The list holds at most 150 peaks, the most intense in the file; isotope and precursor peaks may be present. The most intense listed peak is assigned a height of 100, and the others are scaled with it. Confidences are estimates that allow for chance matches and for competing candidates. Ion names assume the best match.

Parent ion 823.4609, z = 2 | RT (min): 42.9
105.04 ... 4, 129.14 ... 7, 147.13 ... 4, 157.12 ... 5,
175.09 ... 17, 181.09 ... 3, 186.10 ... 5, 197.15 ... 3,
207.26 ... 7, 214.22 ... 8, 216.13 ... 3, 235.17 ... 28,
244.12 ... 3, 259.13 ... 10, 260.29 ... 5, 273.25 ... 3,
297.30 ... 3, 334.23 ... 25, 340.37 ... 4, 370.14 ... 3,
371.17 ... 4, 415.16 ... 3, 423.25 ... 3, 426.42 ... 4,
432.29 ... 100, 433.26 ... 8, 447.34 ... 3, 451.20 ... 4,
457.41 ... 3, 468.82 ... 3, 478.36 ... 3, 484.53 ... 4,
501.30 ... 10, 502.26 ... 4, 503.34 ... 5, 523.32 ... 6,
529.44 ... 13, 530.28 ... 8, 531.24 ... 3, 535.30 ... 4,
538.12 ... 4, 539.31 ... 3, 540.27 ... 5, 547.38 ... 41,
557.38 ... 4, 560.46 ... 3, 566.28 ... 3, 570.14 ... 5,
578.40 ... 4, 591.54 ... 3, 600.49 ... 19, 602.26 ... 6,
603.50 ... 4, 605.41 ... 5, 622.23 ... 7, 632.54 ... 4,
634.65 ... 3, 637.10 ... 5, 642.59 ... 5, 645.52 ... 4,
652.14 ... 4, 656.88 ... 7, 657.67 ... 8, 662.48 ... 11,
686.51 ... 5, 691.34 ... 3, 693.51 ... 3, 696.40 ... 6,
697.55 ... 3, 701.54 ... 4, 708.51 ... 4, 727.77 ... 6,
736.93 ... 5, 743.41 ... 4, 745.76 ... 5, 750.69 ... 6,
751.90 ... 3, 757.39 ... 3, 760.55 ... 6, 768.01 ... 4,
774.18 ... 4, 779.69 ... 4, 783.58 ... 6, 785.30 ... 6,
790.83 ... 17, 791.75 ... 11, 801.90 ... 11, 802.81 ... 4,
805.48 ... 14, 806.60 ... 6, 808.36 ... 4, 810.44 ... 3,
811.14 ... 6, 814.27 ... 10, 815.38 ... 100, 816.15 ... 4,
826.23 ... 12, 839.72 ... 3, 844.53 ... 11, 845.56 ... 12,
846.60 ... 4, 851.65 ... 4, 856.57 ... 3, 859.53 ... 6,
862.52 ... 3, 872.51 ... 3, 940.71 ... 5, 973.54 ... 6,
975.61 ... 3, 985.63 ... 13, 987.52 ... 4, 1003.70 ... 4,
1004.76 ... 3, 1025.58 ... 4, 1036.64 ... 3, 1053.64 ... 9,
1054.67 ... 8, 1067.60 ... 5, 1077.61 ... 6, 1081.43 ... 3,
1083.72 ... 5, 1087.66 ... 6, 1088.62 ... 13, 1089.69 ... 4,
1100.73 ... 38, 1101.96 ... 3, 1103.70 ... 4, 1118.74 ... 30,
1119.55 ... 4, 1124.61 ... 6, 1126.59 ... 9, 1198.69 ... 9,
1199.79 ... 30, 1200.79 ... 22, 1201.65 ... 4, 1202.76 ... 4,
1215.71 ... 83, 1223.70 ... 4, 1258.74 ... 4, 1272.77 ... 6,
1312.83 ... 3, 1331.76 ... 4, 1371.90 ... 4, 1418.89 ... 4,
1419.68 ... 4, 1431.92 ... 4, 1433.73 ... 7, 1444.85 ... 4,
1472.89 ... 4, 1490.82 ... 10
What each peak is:
* 147.13 = y1 +K
* 503.34 = y4 +DQI
* 760.55 = y6 +KE
* 859.53 = y7 +V
* 1199.79 = y10 +PDK
* 600.49 = y10 2+
* 1312.83 = y11 +L
* 235.17 = b2 +SF
* 334.23 = b3 +V
* 447.34 = b4 +L
* 1258.74 = b11
* 129.14 = y1-H2O
* 743.41 = y6-NH3
* 1126.59 = b10-NH3
* 207.26 = a2
* 814.27 = precursor-H2O 2+
* 815.38 = precursor-NH3 2+
* 1200.79 = y10 isotope
Leading candidate: SFVLPDKVKEDQIK (0.99)
Theoretical neutral mass: 1644.9087 Da; Error: -0.9 ppm; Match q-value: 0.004; Protein: Heat shock protein HSP28 (HSP28, S8F5A4); Protein's organism: Toxoplasma gondii; Neutral mass: 1644.907 Da

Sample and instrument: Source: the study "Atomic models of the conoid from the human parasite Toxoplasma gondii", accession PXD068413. The specimen is from Toxoplasma gondii. Digestion: trypsin. Instrument: Orbitrap Eclipse. Low-resolution MS/MS; allow 0.5 m/z on fragment masses.